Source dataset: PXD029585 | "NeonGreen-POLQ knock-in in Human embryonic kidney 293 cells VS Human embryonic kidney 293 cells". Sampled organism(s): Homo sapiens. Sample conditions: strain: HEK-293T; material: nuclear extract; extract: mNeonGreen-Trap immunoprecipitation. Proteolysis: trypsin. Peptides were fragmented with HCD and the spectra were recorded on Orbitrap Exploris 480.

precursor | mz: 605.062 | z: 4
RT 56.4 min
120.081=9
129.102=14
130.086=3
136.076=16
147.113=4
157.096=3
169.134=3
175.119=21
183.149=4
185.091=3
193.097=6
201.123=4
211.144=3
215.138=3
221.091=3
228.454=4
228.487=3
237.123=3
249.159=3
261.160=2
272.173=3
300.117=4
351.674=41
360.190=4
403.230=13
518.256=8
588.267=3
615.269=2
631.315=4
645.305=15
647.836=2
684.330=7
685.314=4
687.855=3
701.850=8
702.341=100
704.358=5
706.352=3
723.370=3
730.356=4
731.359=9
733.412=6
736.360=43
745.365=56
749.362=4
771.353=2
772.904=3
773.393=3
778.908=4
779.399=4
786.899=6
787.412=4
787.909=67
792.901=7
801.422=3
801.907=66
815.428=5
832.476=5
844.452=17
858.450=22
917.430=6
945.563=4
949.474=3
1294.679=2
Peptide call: SRSEQLTDRSEISLLPSDIDR
Conf.: 0.99
PTMs: none
Calculated mass: 2416.2194 Da
Matched intensity: 64%
Backbone bonds with an ion: 10 of 20
Protein: Glycerol-3-phosphate dehydrogenase, mitochondrial (GPD2, P43304)
Location: 607-627
Taxon: Homo sapiens
Order taken from the database: S1-Q5, L6-D8, R9-E11, P16-S17, I19-D20
Annotated peaks: y1 175.119, y3 403.230, y4 518.256, y6 702.341, y6^2+ 351.674, y7 815.428, b5 588.267, b8 917.430, b11^2+ 645.305, b12^2+ 701.850, b13^2+ 745.365, b14^2+ 801.907, b15^2+ 858.450, y6-NH3 685.314, b6-NH3 684.330, b13-H2O^2+ 736.360, b14-H2O^2+ 792.901, int(PS-CO) 157.096, int(LP-CO) 183.149, int(PS) 185.091, int(IS) 201.123, int(LP) 211.144, int(LT) 215.138, int(PSD) 300.117